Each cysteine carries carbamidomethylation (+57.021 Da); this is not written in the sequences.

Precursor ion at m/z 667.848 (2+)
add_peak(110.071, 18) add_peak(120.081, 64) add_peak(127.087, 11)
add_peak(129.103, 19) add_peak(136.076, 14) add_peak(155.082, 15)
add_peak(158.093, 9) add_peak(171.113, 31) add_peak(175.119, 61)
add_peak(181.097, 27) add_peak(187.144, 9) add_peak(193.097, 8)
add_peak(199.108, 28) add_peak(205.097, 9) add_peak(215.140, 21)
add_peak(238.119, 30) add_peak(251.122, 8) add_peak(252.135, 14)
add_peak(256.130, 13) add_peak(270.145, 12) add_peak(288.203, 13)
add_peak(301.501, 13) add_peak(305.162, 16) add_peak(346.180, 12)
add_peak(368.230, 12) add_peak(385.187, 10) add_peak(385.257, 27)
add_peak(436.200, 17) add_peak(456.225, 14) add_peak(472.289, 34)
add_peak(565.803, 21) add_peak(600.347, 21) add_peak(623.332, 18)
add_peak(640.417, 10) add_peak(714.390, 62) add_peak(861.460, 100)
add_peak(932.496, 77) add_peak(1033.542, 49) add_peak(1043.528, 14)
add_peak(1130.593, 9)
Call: FGPTAFNQSPLR, probability 99%
Mods: none
Theoretical neutral mass: 1333.6779 Da
Intensity explained: 80%
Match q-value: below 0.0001
Neutral mass: 1333.681 Da
Order taken from the database: F1-G2
Annotation: 120.081 [imm. F], 127.087 [internal-GP-CO], 155.082 [internal-GP], 158.093 [y1-NH3], 171.113 [internal-PT-CO], 175.119 [y1], 181.097 [internal-PT-H2O], 199.108 [internal-PT], 205.097 [b2], 238.119 [internal-GPT-H2O], 252.135 [internal-PTA-H2O], 256.130 [internal-GPT], 270.145 [internal-PTA], 288.203 [y2], 368.230 [y3-NH3], 385.187 [b4-H2O], 385.257 [y3], 456.225 [b5-H2O], 472.289 [y4], 565.803 [y10 2+], 600.347 [y5], 714.390 [y6], 861.460 [y7], 932.496 [y8], 1033.542 [y9], 1130.593 [y10]

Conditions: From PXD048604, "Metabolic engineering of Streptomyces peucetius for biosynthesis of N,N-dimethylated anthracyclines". In terms of species, the sample is from Streptomyces peucetius subsp. caesius. Proteolysis was carried out with trypsin. Spectra from Q Exactive HF, fragmentation method HCD.